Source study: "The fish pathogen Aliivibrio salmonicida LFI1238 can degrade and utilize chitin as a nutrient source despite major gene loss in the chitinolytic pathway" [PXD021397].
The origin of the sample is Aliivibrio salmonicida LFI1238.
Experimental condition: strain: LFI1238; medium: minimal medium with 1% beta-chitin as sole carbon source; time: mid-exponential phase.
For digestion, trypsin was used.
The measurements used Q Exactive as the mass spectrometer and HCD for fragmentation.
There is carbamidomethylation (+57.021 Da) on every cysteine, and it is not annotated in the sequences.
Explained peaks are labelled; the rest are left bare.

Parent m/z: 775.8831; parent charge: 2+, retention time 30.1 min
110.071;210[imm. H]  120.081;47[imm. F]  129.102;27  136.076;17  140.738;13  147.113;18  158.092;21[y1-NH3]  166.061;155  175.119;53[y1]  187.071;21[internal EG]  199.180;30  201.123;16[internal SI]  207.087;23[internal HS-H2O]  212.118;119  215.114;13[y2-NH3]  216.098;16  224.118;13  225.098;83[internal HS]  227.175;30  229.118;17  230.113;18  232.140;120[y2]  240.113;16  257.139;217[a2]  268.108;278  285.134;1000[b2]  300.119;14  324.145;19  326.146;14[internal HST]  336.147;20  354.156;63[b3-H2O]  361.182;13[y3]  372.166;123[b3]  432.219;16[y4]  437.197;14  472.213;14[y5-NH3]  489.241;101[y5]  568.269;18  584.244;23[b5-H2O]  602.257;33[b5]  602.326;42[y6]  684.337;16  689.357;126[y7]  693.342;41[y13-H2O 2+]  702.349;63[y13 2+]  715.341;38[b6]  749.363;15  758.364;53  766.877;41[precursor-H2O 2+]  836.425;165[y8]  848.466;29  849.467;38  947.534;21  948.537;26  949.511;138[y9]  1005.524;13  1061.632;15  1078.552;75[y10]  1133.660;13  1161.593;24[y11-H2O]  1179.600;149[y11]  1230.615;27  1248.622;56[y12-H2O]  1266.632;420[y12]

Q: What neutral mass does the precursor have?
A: Result 1549.752 Da; calc: (m/z − 1.00728) × 2.

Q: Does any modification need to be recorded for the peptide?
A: No, none.

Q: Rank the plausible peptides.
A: FHSTELFSIGAEGR
Certainty: 99%